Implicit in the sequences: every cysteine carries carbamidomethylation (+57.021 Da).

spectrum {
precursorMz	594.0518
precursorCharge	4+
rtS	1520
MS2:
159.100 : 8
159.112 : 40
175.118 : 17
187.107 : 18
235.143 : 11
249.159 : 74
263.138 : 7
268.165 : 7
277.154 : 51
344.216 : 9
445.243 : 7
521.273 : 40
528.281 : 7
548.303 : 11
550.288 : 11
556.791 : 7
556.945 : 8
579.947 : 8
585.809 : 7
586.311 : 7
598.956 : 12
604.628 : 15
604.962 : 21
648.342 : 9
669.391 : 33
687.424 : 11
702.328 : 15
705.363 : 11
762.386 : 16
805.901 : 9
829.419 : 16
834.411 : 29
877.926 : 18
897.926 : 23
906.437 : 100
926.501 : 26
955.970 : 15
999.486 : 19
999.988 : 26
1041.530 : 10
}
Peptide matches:
  IYVSVGSGSNNAEHGVDKEVRR [99%]
Molecular formula: C99H161N33O35
Theoretical neutral mass: 2372.1833 Da
Error: -2.2 ppm
Matched intensity: 72%
Bonds covered: 13 of 21
Source protein: Glucose/sorbosone dehydrogenase-like protein (Fjoh_0422, A5FMV9)
Measured neutral mass: 2372.178 Da
Residues the ladder does not order: I1-Y2, A12-E13, H14-D17, K18-R21
What each peak is: 159.11 (internal VS-CO), 175.12 (y1), 187.11 (internal VS), 235.14 (internal YV-CO), 249.16 (a2), 263.14 (internal YV), 277.15 (b2), 344.22 (y5²⁺), 445.24 (b4-H2O), 548.30 (y9²⁺), 604.63 (y17³⁺), 604.96 (y17³⁺ M+1), 648.34 (y11²⁺), 687.42 (y5), 705.36 (y12²⁺), 762.39 (y13²⁺), 805.90 (y14²⁺), 834.41 (y15²⁺), 877.93 (y16²⁺), 897.93 (y17-NH3²⁺), 906.44 (y17²⁺), 955.97 (y18²⁺), 999.49 (y19²⁺), 999.99 (y19²⁺ M+1)

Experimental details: Source organism: Flavobacterium johnsoniae UW101. The sample: strain: UW101; extract: SDS-PAGE gel bands, trypsin digest. The peptides come from proteins digested with trypsin. Instrument for these spectra: Orbitrap Fusion Lumos.